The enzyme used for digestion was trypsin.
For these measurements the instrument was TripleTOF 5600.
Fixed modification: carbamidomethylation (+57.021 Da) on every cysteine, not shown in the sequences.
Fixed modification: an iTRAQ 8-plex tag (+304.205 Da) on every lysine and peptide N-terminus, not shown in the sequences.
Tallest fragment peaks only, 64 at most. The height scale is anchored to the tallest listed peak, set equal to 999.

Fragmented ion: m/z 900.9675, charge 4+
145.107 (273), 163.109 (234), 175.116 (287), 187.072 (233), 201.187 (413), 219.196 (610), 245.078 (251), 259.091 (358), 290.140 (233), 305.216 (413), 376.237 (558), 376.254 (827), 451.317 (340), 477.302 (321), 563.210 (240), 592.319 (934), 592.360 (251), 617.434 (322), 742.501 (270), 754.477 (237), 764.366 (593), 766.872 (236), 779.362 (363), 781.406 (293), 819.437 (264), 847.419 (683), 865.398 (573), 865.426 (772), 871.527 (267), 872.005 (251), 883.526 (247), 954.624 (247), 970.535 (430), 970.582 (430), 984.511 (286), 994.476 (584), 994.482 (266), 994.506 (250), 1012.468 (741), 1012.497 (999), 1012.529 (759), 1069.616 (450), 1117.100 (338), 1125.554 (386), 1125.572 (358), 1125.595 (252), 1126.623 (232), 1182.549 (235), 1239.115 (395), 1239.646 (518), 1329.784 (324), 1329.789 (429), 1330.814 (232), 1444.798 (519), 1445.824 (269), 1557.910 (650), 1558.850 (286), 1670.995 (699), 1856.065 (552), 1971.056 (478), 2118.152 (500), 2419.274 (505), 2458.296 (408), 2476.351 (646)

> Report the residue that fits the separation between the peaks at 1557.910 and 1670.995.
Difference 113.085, in line with leucine or isoleucine (L/I) (residue mass 113.084).

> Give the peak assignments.
175.12 [y1 +R], 754.48 [y3 +FK], 883.53 [y4 +E], 1069.62 [y6 +VS], 1329.78 [y8 +FL], 1444.80 [y9 +D], 1557.91 [y10 +L], 1671.00 [y11 +L], 871.53 [y12(2+) +A], 1856.07 [y13 +N], 1971.06 [y14 +D], 2118.15 [y15 +F], 1117.10 [y16(2+) +D], 2419.27 [y18 +GE], 376.25 [b1 +A], 477.30 [b2 +T], 592.32 [b3 +N[+0.9840]], 764.37 [b5 +GD], 865.43 [b6 +T], 1012.50 [b7 +F], 1125.57 [b8 +L], 2458.30 [y19-H2O], 847.42 [b6-H2O], 994.48 [b7-H2O], 187.07 [internal GE], 245.08 [internal ED]

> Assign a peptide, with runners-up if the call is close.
{"ATN[+0.9840]GDTFLGGEDFDNALLDFLVSEFKR": 0.98}

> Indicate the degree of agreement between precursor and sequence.
Theory gives m/z 900.9634; the error is then +4.5 ppm.

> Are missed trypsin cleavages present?
The chain stayed uncut after K26, which makes 1.

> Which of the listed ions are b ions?
b1, b2, b3, b5, b6, b7 and b8.